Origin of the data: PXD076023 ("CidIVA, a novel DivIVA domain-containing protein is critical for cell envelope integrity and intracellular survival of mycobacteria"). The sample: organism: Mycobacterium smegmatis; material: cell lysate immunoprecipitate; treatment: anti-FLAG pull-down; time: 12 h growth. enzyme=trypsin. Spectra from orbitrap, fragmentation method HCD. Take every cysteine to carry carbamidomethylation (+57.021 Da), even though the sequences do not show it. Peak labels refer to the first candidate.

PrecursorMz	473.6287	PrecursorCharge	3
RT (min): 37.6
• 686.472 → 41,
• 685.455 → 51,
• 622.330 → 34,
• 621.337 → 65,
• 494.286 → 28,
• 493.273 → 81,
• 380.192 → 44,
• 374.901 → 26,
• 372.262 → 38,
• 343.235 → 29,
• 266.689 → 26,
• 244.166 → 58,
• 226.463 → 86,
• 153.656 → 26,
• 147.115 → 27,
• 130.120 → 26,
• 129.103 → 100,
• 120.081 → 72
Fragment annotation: y1-H2O at 129.103, b4 at 493.273, b5 at 621.337, y2 at 244.166, y6 at 685.455, b3 at 380.192, y3 at 372.262, y6++ at 343.235, y1 at 147.115
Interpretation: HEILQLSLLKPK
Estimated probability: 99%
Mods: none | Chemical formula: C66H115N17O17 | Precursor error: -1.0 ppm | Share of listed intensity explained: 58% | Backbone bonds with an ion: 7 of 11 | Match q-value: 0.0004 | Precursor neutral mass: 1417.864 Da | Order not fixed by the main ion series: H1-I3, S7-L9